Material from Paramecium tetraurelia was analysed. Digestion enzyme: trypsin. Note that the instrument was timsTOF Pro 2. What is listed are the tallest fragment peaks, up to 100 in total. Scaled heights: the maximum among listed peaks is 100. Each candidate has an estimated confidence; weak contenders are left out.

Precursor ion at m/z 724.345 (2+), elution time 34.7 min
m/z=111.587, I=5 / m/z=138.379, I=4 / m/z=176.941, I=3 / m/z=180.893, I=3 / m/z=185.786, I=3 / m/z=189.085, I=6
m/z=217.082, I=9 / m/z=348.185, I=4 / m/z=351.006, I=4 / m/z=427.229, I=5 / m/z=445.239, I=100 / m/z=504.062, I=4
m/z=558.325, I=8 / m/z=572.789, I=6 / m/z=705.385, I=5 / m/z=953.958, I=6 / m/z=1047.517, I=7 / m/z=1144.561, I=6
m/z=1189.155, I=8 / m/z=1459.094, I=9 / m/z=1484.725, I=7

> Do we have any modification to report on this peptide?
No modification to report.

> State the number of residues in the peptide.
Length: 14 residues.

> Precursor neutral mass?
1446.675 Da, where the mass equals 2 times (m/z − 1.00728).

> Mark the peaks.
348.185 -> y4 | 445.239 -> y5 | 558.325 -> y6 | 705.385 -> y7 | 1047.517 -> y10 | 1144.561 -> y11 | 572.789 -> y11++ | 217.082 -> b2 | 427.229 -> y5-H2O | 189.085 -> a2

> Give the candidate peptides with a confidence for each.
* SESPNNNFLPGSGK (confidence 0.99)

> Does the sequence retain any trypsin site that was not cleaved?
None were missed.